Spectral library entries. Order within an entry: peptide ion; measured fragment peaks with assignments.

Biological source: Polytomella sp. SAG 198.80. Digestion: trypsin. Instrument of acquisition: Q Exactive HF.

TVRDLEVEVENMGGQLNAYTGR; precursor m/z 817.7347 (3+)
229.1179[2] [DL internal]
232.1398[1] [y2]
244.0922[2] [EN internal]
315.2023[2]
333.1878[4] [y3]
343.1603[1] [VEN internal]
462.7396[1] [b8-H2O^2+]
471.7497[4] [b8^2+]
496.2491[8] [y4]
521.2789[2] [b9^2+]
529.2778[1]
567.2889[8] [y5]
585.3303[4] [b5]
603.2488[2]
651.3123[2]
664.3062[3] [y6-NH3]
681.3291[27] [y6]
686.3768[2] [a6]
691.3255[2]
697.3572[1] [b6-NH3]
708.3450[5] [b12^2+]
714.3766[22] [b6]
719.3755[2]
721.3293[2]
728.3369[2] [b13-NH3^2+]
763.3843[2]
777.3841[1] [y7-NH3]
785.4489[3] [a7]
794.4148[29] [y7]
802.4509[7]
805.3810[2]
813.4432[24] [b7]
834.4153[4]
843.4120[3]
850.4321[1]
855.4393[1]
868.3853[4]
905.4518[8] [y8-NH3]
914.4913[6] [a8]
922.4722[10] [y8]
942.4864[88] [b8]
952.5560[7]
962.4634[4] [y9-NH3]
965.4999[3]
970.5002[4]
979.4913[30] [y9]
1013.5536[6] [a9]
1019.4803[8] [y10-NH3]
1029.5372[3]
1036.5135[100] [y10]
1041.5568[29] [b9]
1052.5063[4]
1134.5305[4]
1142.5861[8]
1167.5540[25] [y11]
1170.5983[39] [b10]
1256.6371[9] [a11]
1264.5763[6] [y12-NH3]
1281.5941[28] [y12]
1284.6387[38] [b11]
1387.6802[9] [a12]
1393.6161[8] [y13-NH3]
1410.6283[12] [y13]
1415.6683[9] [b12]
Confidence: 0.99

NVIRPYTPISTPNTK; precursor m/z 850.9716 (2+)
129.1025[2] [y1-H2O]
147.1128[2] [y1]
175.1194[2]
186.1236[1] [a2]
212.1029[2]
214.1185[2] [b2]
235.1190[3]
243.1342[2]
248.1611[3] [y2]
313.1503[5] [TPN internal]
326.2456[2]
327.1669[1]
342.2033[2]
345.1763[3] [y3-NH3]
347.2294[11]
355.1633[3]
362.2065[2] [y3]
373.1720[7]
383.1766[2]
406.1955[2]
415.1928[1]
433.2017[1]
453.2199[2]
455.2873[2]
459.2565[26] [y4]
462.2584[6] [b8-H2O^2+]
483.3056[5] [b4]
486.2002[2]
489.2795[5]
496.2400[1]
504.2116[4]
515.2468[1]
519.2769[22]
537.2686[3]
545.2327[2]
555.2175[2]
560.3072[4] [y5]
566.3062[2]
572.3049[13] [PYTPI internal]
591.2411[7]
614.3448[2]
632.3610[23]
647.3363[5] [y6]
658.3231[5]
661.3250[4]
666.2841[3]
676.3315[4]
686.3210[4]
693.8284[4]
704.3284[5]
719.3968[11]
742.3488[6]
817.4375[9]
826.4510[6] [b7-H2O]
832.4180[27]
842.4629[16] [p-NH3^2+]
844.4702[27] [b7]
881.4269[11]
1026.6121[24] [a9]
1054.6052[17] [b9]
1080.5143[18]
1198.6617[32]
1214.6851[100] [a11]
1242.6748[63] [b11]
Confidence: 0.99

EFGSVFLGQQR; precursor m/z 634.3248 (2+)
110.0711[2]
120.0805[3] [imm(F)]
129.1019[4]
133.0515[2]
136.0751[1]
147.1117[2]
159.0909[1]
173.1279[1]
175.1181[4] [y1]
226.1179[1]
231.1131[5]
249.1220[8] [a2]
259.1070[7] [b2-H2O]
277.1174[2] [b2]
286.1494[2] [y2-NH3]
288.1320[1]
303.1730[2] [y2]
375.1625[3]
385.1483[10]
391.1952[2] [FGSV internal]
403.1594[7] [b4-H2O]
431.2346[2] [y3]
435.2689[1]
454.1992[2]
456.2214[6]
464.2150[2]
471.2281[3] [y4-NH3]
474.2326[1]
484.2149[5]
488.2555[30] [y4]
490.2221[3]
502.2278[2] [b5-H2O]
526.7787[2]
564.3109[2]
571.3166[6]
579.2379[2]
584.3107[4] [y5-NH3]
588.3339[2]
601.3401[28] [y5]
616.3174[1]
662.3240[1]
674.3445[5]
679.7943[4]
692.3302[1]
712.3876[2]
731.3815[6] [y6-NH3]
733.3207[6]
735.4030[2]
748.4066[100] [y6]
763.3580[3]
768.4089[11]
773.4061[2]
847.4738[28] [y7]
851.4263[7]
858.4769[2]
867.3940[2]
907.4447[6]
915.4776[17]
934.5048[20] [y8]
953.4837[19]
974.4715[5]
991.5271[70] [y9]
Confidence: 0.99

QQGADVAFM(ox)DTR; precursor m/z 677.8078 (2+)
120.0810[2] [imm(F)]
136.0758[1]
146.0926[2]
147.1128[1]
175.1190[3] [y1]
211.1197[2]
239.1138[5] [b2-H2O]
240.0974[7] [b2-NH3]
257.1238[2] [b2]
259.1422[1] [y2-NH3]
262.1515[2]
276.1667[25] [y2]
283.1400[1]
297.1195[14] [b3-NH3]
323.1355[1]
338.1814[2]
340.1605[2]
351.1297[1]
368.1569[4] [b4-NH3]
372.2233[3]
391.1949[2] [y3]
420.1535[2]
423.1941[1]
437.1783[1]
448.2161[2]
466.1571[6]
474.2277[2] [y4-CH4SO]
478.2600[1]
482.1992[12] [b5-H2O]
483.1841[14] [b5-NH3]
494.2357[1]
536.2421[1]
538.2307[6] [y4]
547.2770[2]
549.2708[2]
553.2698[3]
578.2582[2]
581.2664[5] [b6-H2O]
613.3587[6]
621.2992[18] [y5-CH4SO]
628.2901[5]
633.2954[2]
636.7991[24]
652.3036[5] [b7-H2O]
660.3080[11]
668.8012[9] [p-H2O^2+]
685.2961[16] [y5]
692.3365[48] [y6-CH4SO]
749.3435[5]
756.3349[39] [y6]
771.3749[5]
791.4034[41] [y7-CH4SO]
820.3817[5]
848.4100[4]
855.4042[18] [y7]
906.4286[42] [y8-CH4SO]
949.4127[12]
970.4335[18] [y8]
977.4662[9] [y9-CH4SO]
980.3986[9]
997.4435[24]
1034.4927[100] [y10-CH4SO]
1082.4749[8]
1098.4893[28] [y10]
Confidence: 0.99